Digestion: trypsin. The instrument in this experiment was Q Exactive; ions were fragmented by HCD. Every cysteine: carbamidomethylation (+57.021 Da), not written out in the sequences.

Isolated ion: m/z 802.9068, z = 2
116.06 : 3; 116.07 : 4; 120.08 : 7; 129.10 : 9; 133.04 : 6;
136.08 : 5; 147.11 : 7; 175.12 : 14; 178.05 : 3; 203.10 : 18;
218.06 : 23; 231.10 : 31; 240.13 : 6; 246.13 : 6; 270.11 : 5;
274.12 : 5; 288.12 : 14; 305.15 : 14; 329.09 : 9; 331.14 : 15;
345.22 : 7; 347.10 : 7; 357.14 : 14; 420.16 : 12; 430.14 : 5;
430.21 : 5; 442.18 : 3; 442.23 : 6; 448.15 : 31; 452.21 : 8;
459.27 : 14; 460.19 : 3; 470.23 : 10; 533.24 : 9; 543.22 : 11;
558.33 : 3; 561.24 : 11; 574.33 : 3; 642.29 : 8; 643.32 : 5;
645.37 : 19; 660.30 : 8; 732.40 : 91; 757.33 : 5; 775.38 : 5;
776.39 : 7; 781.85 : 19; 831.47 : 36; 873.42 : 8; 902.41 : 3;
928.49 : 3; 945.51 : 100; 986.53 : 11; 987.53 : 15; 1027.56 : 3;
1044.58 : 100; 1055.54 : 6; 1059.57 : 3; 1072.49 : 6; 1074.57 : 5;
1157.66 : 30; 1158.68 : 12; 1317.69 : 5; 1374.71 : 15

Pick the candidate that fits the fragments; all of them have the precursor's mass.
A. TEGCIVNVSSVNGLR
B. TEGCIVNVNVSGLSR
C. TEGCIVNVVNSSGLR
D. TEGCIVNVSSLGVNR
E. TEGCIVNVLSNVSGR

A

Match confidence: confident, 99%
Ions assigned: 133.04 [immonium C(cam)] | 175.12 [y1] | 203.10 [a2] | 218.06 [int. GC] | 231.10 [b2] | 246.13 [int. CI-CO] | 270.11 [b3-H2O] | 274.12 [int. CI] | 288.12 [b3] | 329.09 [int. EGC-H2O] | 331.14 [int. GCI] | 345.22 [y3] | 347.10 [int. EGC] | 420.16 [a4] | 430.14 [b4-H2O] | 430.21 [int. GCIV] | 448.15 [b4] | 459.27 [y4] | 460.19 [int. EGCI] | 533.24 [a5] | 543.22 [b5-H2O] | 558.33 [y5] | 561.24 [b5] | 642.29 [b6-H2O] | 645.37 [y6] | 660.30 [b6] | 732.40 [y7] | 757.33 [b7-NH3] | 831.47 [y8] | 873.42 [b8] | 928.49 [y9-NH3] | 945.51 [y9] | 1027.56 [y10-NH3] | 1044.58 [y10] | 1157.66 [y11] | 1317.69 [y12] | 1374.71 [y13]